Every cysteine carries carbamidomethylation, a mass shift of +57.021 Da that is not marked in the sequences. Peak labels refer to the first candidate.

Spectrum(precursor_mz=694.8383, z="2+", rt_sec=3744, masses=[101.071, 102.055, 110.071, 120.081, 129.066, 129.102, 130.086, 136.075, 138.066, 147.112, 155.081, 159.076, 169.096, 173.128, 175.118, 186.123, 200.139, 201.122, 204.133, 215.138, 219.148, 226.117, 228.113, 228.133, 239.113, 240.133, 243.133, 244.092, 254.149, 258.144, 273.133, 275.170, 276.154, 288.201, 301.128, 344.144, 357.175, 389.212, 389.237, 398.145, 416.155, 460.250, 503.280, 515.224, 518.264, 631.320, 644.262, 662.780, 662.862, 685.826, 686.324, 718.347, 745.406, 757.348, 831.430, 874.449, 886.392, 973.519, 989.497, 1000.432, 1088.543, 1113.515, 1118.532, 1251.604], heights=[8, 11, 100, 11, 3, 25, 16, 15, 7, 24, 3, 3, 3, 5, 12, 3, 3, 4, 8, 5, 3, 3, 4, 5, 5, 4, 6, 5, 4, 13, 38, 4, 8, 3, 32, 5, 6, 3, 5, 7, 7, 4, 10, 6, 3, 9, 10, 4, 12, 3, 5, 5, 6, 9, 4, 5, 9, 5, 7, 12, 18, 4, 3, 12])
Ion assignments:
102.055: Imm-E
110.071: Imm-H
129.102: y1-H2O
130.086: y1-NH3
136.075: Imm-Y
147.112: y1
200.139: int. NL-CO
215.138: int. EL-CO
228.133: int. NL
243.133: int. EL
244.092: int. EN
258.144: y2-H2O
273.133: a2
276.154: y2
301.128: b2
344.144: int. DVE
357.175: int. LEN
389.237: y3
398.145: b3-H2O
416.155: b3
503.280: y4
515.224: b4
644.262: b5
685.826: prec-H2O²⁺
686.324: prec-NH3²⁺
745.406: y6
757.348: b6
874.449: y7
886.392: b7
973.519: y8
1000.432: b8
1088.543: y9
1113.515: b9
1251.604: y10
Candidate: HYDVELENLEK
ID confidence: 0.99
PTMs: none
Elemental formula: C61H93N15O22
Precursor error: +0.1 ppm
Cleavages seen: 10 of 10
Taxon: Sparus aurata
Stretches of unproven order: none

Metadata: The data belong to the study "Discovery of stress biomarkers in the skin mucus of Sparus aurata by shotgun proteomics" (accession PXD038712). Biological source: Sparus aurata. Recorded for this sample: material: skin mucus; treatment: hypoxia. The proteins were cleaved with trypsin. Spectrometer: Q Exactive.